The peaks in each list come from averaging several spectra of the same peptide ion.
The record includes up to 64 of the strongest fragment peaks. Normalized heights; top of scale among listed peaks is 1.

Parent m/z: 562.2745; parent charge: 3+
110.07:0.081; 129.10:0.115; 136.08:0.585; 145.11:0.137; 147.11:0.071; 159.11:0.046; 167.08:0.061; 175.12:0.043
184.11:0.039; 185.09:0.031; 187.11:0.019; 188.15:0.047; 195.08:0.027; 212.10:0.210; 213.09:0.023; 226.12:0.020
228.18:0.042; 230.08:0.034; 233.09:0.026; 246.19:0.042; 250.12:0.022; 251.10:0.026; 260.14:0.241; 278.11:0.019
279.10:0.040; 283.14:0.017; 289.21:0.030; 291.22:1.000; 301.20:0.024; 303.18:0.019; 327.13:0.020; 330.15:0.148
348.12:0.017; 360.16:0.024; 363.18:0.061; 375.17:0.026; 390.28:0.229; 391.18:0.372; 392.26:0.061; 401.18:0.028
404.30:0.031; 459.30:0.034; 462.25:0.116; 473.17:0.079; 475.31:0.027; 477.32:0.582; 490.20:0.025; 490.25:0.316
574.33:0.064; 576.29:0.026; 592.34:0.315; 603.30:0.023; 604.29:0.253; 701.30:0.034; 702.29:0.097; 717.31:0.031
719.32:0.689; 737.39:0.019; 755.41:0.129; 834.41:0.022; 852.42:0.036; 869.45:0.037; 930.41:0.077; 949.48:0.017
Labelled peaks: 291.22 y1+ +K[+144.1021], 390.28 y2+ +V, 477.32 y3+ +S, 592.34 y4+ +D, 755.41 y5+ +Y, 869.45 y6+ +N, 260.14 b1+ +[+144.1021]-D, 391.18 b2+ +M, 490.25 b3+ +V, 604.29 b4+ +N, 719.32 b5+ +D, 930.41 b7+ +PN, 459.30 y3-H2O+, 574.33 y4-H2O+, 737.39 y5-H2O+, 852.42 y6-NH3+, 949.48 y7-NH3+, 701.30 b5-H2O+, 702.29 b5-NH3+, 363.18 a2+, 462.25 a3+, 576.29 a4+, 159.11 int(SV-CO), 184.11 int(PN-CO), 185.09 int(DP-CO), 187.11 int(SV), 212.10 int(PN), 213.09 int(DP), 230.08 int(ND), 250.12 int(NY-CO), 251.10 int(YD-CO), 278.11 int(NY), 279.10 int(YD), 327.13 int(NDP), 375.17 int(PNY), 490.20 int(DPNY), 136.08 immonium Y, 145.11 cleaved tag
Candidate: [+144.1021]-DMVNDPNYDSVK[+144.1021] (confident, 99%)
Order not fixed by the main ion series: none

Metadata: The sample was prepared from Plasmodium falciparum. Fragmentation = HCD.